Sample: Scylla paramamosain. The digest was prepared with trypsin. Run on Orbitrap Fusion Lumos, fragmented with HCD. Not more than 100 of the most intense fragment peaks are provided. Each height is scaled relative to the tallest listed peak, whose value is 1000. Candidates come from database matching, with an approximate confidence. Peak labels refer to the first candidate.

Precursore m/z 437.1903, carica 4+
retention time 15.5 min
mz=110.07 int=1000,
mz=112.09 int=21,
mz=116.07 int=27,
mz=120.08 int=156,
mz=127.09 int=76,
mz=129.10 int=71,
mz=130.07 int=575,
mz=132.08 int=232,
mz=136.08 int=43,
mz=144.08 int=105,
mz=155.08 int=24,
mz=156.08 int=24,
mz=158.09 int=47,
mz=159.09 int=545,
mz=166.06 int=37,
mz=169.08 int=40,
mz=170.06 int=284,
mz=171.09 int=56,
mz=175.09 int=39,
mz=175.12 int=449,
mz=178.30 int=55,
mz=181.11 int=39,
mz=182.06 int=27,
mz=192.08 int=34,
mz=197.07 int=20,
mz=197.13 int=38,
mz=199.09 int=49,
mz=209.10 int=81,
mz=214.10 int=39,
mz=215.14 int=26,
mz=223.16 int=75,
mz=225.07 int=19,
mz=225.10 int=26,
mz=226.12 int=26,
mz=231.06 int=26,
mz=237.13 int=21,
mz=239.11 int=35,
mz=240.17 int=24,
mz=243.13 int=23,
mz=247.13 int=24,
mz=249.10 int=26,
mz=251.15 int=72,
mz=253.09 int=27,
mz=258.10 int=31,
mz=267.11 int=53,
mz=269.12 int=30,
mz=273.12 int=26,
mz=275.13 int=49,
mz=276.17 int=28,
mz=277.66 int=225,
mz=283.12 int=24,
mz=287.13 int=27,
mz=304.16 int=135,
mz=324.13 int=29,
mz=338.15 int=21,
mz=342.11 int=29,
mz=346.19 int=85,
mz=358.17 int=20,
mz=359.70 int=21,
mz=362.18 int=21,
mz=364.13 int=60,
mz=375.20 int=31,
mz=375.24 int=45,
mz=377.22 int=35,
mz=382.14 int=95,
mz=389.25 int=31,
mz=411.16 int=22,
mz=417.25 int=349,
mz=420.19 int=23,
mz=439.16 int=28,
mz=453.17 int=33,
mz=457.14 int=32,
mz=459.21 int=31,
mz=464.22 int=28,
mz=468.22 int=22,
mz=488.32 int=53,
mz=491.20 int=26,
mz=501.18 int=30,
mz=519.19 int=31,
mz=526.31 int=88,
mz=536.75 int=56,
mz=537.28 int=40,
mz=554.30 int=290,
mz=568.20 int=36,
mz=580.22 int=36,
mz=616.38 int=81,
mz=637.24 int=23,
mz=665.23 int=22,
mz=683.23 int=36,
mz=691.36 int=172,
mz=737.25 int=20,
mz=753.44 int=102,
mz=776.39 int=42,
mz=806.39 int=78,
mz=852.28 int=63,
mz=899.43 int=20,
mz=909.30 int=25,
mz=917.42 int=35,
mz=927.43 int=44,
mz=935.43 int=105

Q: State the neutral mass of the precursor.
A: It is 1744.732 Da, since (m/z − 1.00728) × 4 gives that value.

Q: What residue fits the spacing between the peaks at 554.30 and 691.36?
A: The two peaks differ by 137.06; this matches histidine (H), residue mass 137.06.

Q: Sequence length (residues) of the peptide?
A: A total of 13 residues.

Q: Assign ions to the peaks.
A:
| m/z | ion |
|---|---|
| 175.12 | y1 +R |
| 304.16 | y2 +E |
| 417.25 | y3 +I |
| 554.30 | y4 +H |
| 277.66 | y4++ |
| 691.36 | y5 +H |
| 346.19 | y5++ |
| 806.39 | y6 +D |
| 935.43 | y7 +E |
| 468.22 | y7++ |
| 536.75 | y8++ +H |
| 358.17 | y8+++ |
| 420.19 | y10+++ +DA |
| 158.09 | y1-NH3 |
| 287.13 | y2-NH3 |
| 537.28 | y4-NH3 |
| 917.42 | y7-H2O |
| 459.21 | y7-H2O++ |
| 519.19 | b8-H2O++ |
| 181.11 | AH-CO internal |
| 209.10 | AH internal |
| 215.14 | IE-CO internal |
| 223.16 | HI-CO internal |
| 225.10 | DH-CO internal |
| 231.06 | DD internal |
| 239.11 | HE-CO internal |
| 243.13 | IE internal |
| 247.13 | HH-CO internal |
| 249.10 | HE-H2O internal |
| 251.15 | HI internal |
| 253.09 | DH internal |
| 267.11 | HE internal |
| 275.13 | HH internal |
| 324.13 | DAH internal |
| 338.15 | AHE internal |
| 364.13 | HED-H2O internal |
| 382.14 | HED internal |
| 439.16 | DDAH internal |
| 453.17 | DAHE internal |
| 110.07 | immonium H |
| 112.09 | immonium R-NH3 |
| 159.09 | immonium W |

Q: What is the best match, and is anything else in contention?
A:
  WWDDAHEDHHIER 0.99